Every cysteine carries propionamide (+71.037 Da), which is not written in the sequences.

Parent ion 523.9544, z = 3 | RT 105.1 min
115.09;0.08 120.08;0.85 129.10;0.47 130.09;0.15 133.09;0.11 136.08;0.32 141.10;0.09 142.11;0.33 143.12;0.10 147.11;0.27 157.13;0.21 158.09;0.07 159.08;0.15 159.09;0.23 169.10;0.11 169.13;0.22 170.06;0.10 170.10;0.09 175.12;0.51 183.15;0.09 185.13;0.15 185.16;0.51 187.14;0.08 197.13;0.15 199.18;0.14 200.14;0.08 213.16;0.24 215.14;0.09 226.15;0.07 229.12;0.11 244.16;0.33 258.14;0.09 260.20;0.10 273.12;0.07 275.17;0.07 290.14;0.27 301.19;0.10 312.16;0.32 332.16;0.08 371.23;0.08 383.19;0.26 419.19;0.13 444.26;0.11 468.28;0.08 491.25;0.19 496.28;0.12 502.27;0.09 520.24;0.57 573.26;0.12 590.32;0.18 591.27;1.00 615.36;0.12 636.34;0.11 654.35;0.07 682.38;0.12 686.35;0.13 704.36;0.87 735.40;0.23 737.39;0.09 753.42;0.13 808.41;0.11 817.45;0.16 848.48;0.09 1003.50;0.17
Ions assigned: y1 +R at 175.12, y2 +D at 290.14, y3 +E at 419.19, y4 +T at 520.24, y5 +A at 591.27, y6 +I at 704.36, y7 +I at 817.45, y9 +DA at 1003.50, b2 +VL at 213.16, b4 +GT at 371.23, b5 +P at 468.28, b7 +VD at 682.38, b8 +A at 753.42, y1-NH3 at 158.09, y2-NH3 at 273.12, y5-H2O at 573.26, y6-H2O at 686.35, b8-H2O at 735.40, b9-H2O at 848.48, a2 at 185.16, int(AI-CO) at 157.13, int(GT) at 159.08, int(PV-CO) at 169.13, int(AI) at 185.13, int(PV) at 197.13, int(PVD) at 312.16, int(PVDA) at 383.19, int(PVDAI) at 496.28
Interpretation: VLGTPVDAIIATEDR
ID confidence: 99%
Modified residues: none
Calculated mass: 1568.8410 Da
Share of listed intensity explained: 55%
Backbone bonds with an ion: 12 of 14
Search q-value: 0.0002
Protein match: Carbamoyl phosphate synthase ATP-binding domain-containing protein (PANT1444_LOCUS1868, A0A7S0DZ91)

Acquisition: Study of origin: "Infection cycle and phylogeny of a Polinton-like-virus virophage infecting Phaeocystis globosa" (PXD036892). The study isolates and characterises a virophage (PgVV-14T) that co-infects the alga Phaeocystis globosa together with the giant virus PgV-14T. Proteomics was done on purified viral particles, a virophage-only lysate, and infected versus control cells at early, middle and late infection (4, 6 and 8 h). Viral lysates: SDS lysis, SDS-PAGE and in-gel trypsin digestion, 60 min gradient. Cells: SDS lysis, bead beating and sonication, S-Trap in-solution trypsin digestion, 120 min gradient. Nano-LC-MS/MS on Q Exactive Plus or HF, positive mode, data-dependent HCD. Sample details: method: Q Exactive HF. The digesting enzyme was trypsin. Fragmentation = HCD.